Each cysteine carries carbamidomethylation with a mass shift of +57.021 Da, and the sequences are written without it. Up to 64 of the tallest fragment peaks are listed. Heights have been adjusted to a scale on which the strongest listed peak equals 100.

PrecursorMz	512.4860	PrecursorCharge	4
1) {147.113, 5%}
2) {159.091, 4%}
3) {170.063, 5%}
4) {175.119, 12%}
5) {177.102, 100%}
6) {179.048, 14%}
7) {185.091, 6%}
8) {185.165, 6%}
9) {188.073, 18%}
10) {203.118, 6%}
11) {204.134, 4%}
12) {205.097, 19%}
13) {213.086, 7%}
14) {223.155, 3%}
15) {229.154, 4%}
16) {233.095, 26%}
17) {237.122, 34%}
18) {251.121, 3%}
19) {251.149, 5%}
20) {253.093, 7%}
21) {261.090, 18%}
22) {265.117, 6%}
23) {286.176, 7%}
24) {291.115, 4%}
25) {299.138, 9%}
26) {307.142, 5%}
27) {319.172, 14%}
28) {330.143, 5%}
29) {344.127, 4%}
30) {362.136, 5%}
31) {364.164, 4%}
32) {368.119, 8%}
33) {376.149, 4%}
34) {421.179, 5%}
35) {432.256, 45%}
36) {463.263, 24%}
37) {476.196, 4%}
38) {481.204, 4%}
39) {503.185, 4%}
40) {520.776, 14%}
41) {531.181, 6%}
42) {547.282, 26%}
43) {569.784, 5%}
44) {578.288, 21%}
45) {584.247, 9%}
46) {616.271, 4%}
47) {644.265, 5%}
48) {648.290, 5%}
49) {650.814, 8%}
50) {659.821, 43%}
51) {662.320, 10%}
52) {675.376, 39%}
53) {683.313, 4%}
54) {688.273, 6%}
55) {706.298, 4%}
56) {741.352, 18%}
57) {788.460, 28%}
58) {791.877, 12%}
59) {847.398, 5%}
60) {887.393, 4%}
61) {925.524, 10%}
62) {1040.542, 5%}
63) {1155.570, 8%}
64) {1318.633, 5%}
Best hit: GFMETYYDDHLKDLGSR, 99%
Elemental formula: C90H131N23O30S
Monoisotopic mass: 2045.9153 Da
Precursor mass error: -0.2 ppm
Share of listed intensity explained: 76%
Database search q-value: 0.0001
Measured neutral mass: 2045.915 Da
Order not fixed by the main ion series: G1-F2, M3-E4, G15-S16
Ion assignments: y1 175.119, y3 319.172, y4 432.256, y5 547.282, y6 675.376, y7 788.460, y8 925.524, y8^2 463.263, y9 1040.542, y9^2 520.776, y10 1155.570, y10^2 578.288, y11 1318.633, y11^2 659.821, y12^2 741.352, y13^2 791.877, b2 205.097, y11-18^2 650.814, y14-18^2 847.398, a2 177.102, internal HL-28 223.155, internal ME-28 233.095, internal TY-28 237.122, internal HL 251.149, internal DH 253.093, internal ME 261.090, internal TY 265.117, internal MET-18 344.127, internal MET 362.136, internal DDH 368.119, internal DDHL 481.204, internal YDDH 531.181

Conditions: Protease for the digest: trypsin.